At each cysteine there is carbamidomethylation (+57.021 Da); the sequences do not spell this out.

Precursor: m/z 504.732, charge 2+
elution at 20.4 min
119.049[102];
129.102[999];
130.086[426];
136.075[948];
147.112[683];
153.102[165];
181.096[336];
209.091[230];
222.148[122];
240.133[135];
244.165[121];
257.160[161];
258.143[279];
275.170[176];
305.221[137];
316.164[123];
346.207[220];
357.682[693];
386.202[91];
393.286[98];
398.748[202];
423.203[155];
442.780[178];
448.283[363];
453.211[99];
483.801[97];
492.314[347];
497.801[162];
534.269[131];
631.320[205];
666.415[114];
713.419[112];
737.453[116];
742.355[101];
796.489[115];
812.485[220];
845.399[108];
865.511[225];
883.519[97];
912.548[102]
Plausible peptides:
1) YMT[Dehydrated]PMQQK	0.90
Formula: C44H69N11O12S2; Calculated mass: 1007.4569 Da; Explained intensity: 60%; Backbone bonds with an ion: 6 of 7; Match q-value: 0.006
Peaks accounted for:
119.049[102] [unknown];
129.102[999] [y1-H2O];
130.086[426] [y1-NH3];
136.075[948] [Imm-Y];
147.112[683] [y1];
153.102[165] [internal-T[Dehydrated]P-CO];
181.096[336] [internal-T[Dehydrated]P];
209.091[230] [unknown];
222.148[122] [unknown];
240.133[135] [unknown];
244.165[121] [unknown];
257.160[161] [y2-H2O];
258.143[279] [y2-NH3];
275.170[176] [y2];
305.221[137] [unknown];
316.164[123] [y5^2];
346.207[220] [unknown];
357.682[693] [y6^2];
386.202[91] [y3-NH3];
393.286[98] [unknown];
398.748[202] [unknown];
423.203[155] [y7^2];
442.780[178] [unknown];
448.283[363] [unknown];
453.211[99] [unknown];
483.801[97] [unknown];
492.314[347] [unknown];
497.801[162] [unknown];
534.269[131] [y4];
631.320[205] [y5];
666.415[114] [unknown];
713.419[112] [unknown];
737.453[116] [unknown];
742.355[101] [unknown];
796.489[115] [unknown];
812.485[220] [unknown];
845.399[108] [y7];
865.511[225] [unknown];
883.519[97] [unknown];
912.548[102] [unknown]

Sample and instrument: Species: Homo sapiens. Experimental condition: strain: Expi293F; material: purified recombinant PBAF complex bound to acetylated nucleosome; treatment: DSS cross-linking with ADP-BeF3. Digestion of the proteins employed trypsin. Spectra were recorded on Q Exactive using HCD fragmentation.